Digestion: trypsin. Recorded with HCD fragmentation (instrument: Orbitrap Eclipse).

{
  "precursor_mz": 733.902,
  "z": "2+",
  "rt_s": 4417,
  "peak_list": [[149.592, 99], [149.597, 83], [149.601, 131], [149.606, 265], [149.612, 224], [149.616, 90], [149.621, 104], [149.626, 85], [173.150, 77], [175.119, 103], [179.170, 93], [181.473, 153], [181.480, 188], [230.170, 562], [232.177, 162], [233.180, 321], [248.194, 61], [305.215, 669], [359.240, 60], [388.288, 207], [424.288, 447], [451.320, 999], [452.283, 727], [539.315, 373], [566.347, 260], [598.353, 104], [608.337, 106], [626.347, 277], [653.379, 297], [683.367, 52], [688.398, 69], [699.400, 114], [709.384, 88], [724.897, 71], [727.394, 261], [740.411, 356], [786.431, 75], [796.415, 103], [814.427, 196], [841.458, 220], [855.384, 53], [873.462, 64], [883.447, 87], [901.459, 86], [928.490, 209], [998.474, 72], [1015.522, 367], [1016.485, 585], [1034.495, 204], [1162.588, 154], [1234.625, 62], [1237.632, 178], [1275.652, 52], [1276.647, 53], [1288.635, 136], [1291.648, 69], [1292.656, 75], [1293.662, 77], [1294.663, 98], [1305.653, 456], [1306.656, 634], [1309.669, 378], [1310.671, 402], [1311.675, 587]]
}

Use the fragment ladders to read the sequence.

Precursor: m/z 733.902; charge: 2+; neutral mass: 1465.789 Da.

y series, C-terminal end first, starting from the mass of water plus a proton (19.018):
y1 451.320: +432.302 = K(+304.21)
y2 566.347: +115.027 = D
y3 653.379: +87.032 = S
y4 740.411: +87.032 = S
y5 841.458: +101.047 = T
y6 928.490: +87.032 = S
y7 1015.522: +87.032 = S
Spacing between the final y ion and MH+: 451.27 = F with the terminal +304.21

Series: b; read from: N-terminus; start: a proton (1.007):
b1 452.283: +451.276 = F with the terminal +304.21
b2 539.315: +87.032 = S
b3 626.347: +87.032 = S
b4 727.394: +101.047 = T
b5 814.427: +87.033 = S
b6 901.459: +87.032 = S
b7 1016.485: +115.026 = D
Remaining mass between the last b ion and MH+ - H2O: 432.30 = K(+304.21)

The peptide assignment is [TMTpro]-FSSTSSDK[TMTpro], for which the calculated mass is 1465.791 Da.

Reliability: 0.99
Ions assigned:
451.320 y1
452.283 b1
305.215 cleaved tag
1016.485 b7
424.288 a1
539.315 b2
1015.522 y7
740.411 y4
653.379 y3
626.347 b3
727.394 b4
566.347 y2
841.458 y5
928.490 y6
814.427 b5
699.400 a4
608.337 b3-H2O
598.353 a3
796.415 b5-H2O
709.384 b4-H2O
883.447 b6-H2O
901.459 b6
786.431 a5
998.474 b7-H2O
724.897 parent-H2O 2+
873.462 a6